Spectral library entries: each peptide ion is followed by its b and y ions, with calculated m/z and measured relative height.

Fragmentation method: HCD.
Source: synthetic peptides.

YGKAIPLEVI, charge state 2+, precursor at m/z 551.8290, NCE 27
(971.556 | 22) "b9"
(872.488 | 100) "b8"
(743.445 | 16) "b7"
(630.361 | 4) "b6"
(570.350 | 17) "y5"
(533.308 | 38) "b5"
(486.282 | 3) "b9++"
(436.747 | 25) "b8++"
(420.224 | 6) "b4"
(372.226 | 4) "b7++"
(360.213 | 2) "y3"
(349.187 | 4) "b3"
(315.684 | 5) "b6++"
(231.170 | 29) "y2"
(132.102 | 17) "y1"

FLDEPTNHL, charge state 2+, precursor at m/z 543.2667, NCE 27
(954.432 | 5) "b8"
(938.458 | 12) "y8"
(825.374 | 100) "y7"
(710.347 | 13) "y6"
(581.304 | 56) "y5"
(505.229 | 7) "b4"
(383.204 | 5) "y3"
(376.187 | 16) "b3"
(269.161 | 6) "y2"
(261.160 | 26) "b2"
(132.102 | 6) "y1"

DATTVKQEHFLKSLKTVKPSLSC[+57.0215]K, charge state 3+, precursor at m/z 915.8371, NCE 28
(1347.766 | 19) "y12"
(1270.643 | 17) "b11"
(1229.696 | 17) "y21++"
(1220.184 | 16) "b22++"
(1179.172 | 26) "y20++"
(1176.668 | 25) "b21++"
(1157.559 | 18) "b10"
(1147.650 | 48) "y10"
(1129.638 | 97) "y19++"
(1065.591 | 62) "y18++"
(1028.083 | 46) "b18++"
(1019.555 | 89) "y9"
(1001.561 | 32) "y17++"
(964.036 | 57) "b17++"
(937.040 | 34) "y16++"
(918.508 | 24) "y8"
(914.502 | 34) "b16++"
(868.511 | 20) "y15++"
(863.978 | 98) "b15++"
(819.439 | 56) "y7"
(799.930 | 61) "b14++"
(744.389 | 22) "b7"
(743.388 | 42) "b13++"
(738.434 | 24) "y13++"
(699.872 | 36) "b12++"
(691.344 | 100) "y6"
(674.387 | 20) "y12++"
(635.825 | 16) "b11++"
(579.283 | 34) "b10++"
(574.329 | 14) "y10++"
(505.749 | 21) "b9++"
(488.235 | 9) "b5"
(394.175 | 35) "y3"
(389.167 | 20) "b4"
(307.143 | 33) "y2"
(288.119 | 15) "b3"
(187.071 | 18) "b2"
(147.113 | 11) "y1"

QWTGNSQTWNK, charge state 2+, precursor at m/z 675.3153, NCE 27
(1221.565 | 5) "y10"
(1203.518 | 2) "b10"
(1035.485 | 100) "y9"
(934.438 | 68) "y8"
(877.416 | 21) "y7"
(763.373 | 40) "y6"
(676.341 | 15) "y5"
(611.286 | 4) "y10++"
(587.257 | 1) "b5"
(548.283 | 35) "y4"
(518.246 | 22) "y9++"
(447.235 | 29) "y3"
(416.193 | 10) "b3"
(315.145 | 26) "b2"
(261.156 | 52) "y2"
(147.113 | 20) "y1"

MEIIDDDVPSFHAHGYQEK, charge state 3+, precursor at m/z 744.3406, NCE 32
(1744.756 | 2) "y15"
(1399.675 | 1) "y12"
(1300.607 | 45) "y11"
(1203.554 | 4) "y10"
(1116.522 | 3) "y9"
(1050.487 | 1) "y18++"
(985.966 | 6) "y17++"
(969.454 | 9) "y8"
(929.424 | 17) "y16++"
(872.882 | 21) "y15++"
(832.395 | 12) "y7"
(815.368 | 11) "y14++"
(761.358 | 12) "y6"
(757.855 | 6) "y13++"
(700.341 | 17) "y12++"
(650.807 | 61) "y11++"
(624.299 | 12) "y5"
(602.285 | 4) "b5"
(567.277 | 2) "y4"
(558.765 | 2) "y9++"
(485.230 | 3) "y8++"
(404.214 | 3) "y3"
(374.174 | 30) "b3"
(276.155 | 4) "y2"
(261.090 | 100) "b2"
(147.113 | 5) "y1"

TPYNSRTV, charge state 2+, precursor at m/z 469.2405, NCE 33
(836.426 | 20) "y7"
(739.373 | 100) "y6"
(576.310 | 78) "y5"
(462.267 | 18) "y4"
(418.717 | 58) "y7++"
(410.701 | 4) "b7++"
(375.235 | 2) "y3"
(370.190 | 1) "y6++"
(362.171 | 2) "b3"
(360.177 | 2) "b6++"
(219.134 | 2) "y2"
(199.108 | 11) "b2"

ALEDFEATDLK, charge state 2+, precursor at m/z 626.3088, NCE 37
(1067.489 | 56) "y9"
(938.447 | 46) "y8"
(823.420 | 44) "y7"
(676.351 | 38) "y6"
(547.309 | 76) "y5"
(476.271 | 52) "y4"
(375.224 | 46) "y3"
(314.171 | 4) "b3"
(260.197 | 100) "y2"
(185.128 | 99) "b2"
(147.113 | 41) "y1"

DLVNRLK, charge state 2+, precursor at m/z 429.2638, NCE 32
(742.493 | 1) "y6"
(711.415 | 4) "b6"
(629.409 | 100) "y5"
(598.331 | 8) "b5"
(530.341 | 60) "y4"
(416.298 | 5) "y3"
(371.750 | 14) "y6++"
(328.187 | 1) "b3"
(315.208 | 18) "y5++"
(260.197 | 2) "y2"
(229.118 | 32) "b2"
(147.113 | 6) "y1"

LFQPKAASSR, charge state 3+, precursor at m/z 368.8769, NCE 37
(716.405 | 69) "y7"
(619.352 | 45) "y6"
(491.257 | 100) "y5"
(420.220 | 41) "y4"
(358.706 | 11) "y7++"
(349.183 | 18) "y3"
(310.180 | 10) "y6++"
(262.151 | 7) "y2"
(261.160 | 2) "b2"
(246.132 | 1) "y5++"
(175.119 | 29) "y1"

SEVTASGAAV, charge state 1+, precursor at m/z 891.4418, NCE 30
(703.326 | 100) "b8"
(632.289 | 67) "b7"
(488.235 | 55) "b5"
(417.198 | 90) "b4"
(316.150 | 73) "b3"
(217.082 | 90) "b2"
(189.123 | 30) "y2"